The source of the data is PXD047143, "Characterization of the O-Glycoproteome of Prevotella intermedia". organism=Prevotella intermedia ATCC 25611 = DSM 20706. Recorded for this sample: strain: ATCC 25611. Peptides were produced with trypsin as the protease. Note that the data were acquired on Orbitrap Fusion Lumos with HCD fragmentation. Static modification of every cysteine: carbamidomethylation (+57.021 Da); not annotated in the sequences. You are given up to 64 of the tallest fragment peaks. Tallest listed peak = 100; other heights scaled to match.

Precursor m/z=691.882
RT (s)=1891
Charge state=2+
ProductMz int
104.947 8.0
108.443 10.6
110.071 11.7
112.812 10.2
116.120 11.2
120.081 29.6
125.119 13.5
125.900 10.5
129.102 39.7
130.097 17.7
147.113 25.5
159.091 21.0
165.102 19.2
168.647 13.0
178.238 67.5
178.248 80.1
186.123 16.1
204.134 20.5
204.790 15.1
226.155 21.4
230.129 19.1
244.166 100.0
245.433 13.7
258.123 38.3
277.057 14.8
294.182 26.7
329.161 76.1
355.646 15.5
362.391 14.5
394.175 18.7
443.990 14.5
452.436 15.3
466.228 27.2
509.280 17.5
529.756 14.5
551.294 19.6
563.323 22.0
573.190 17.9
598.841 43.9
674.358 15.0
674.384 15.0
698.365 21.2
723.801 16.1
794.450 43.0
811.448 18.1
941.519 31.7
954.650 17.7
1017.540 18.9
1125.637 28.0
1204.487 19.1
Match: WAALFHDIGKPK - 0.99
Mods: none | Formula: C67H99N17O15 | Calculated monoisotopic mass: 1381.7507 Da | Bonds covered: 7 of 11
Fragment ions:
244.166  y2+
329.161  b3+
598.841  y11++
794.450  y7+
129.102  y1-H2O+
258.123  b2+
941.519  y8+
120.081  F immonium
1125.637  y10+
147.113  y1+
563.323  y10++
226.155  y2-H2O+
159.091  W immonium
230.129  a2+
110.071  H immonium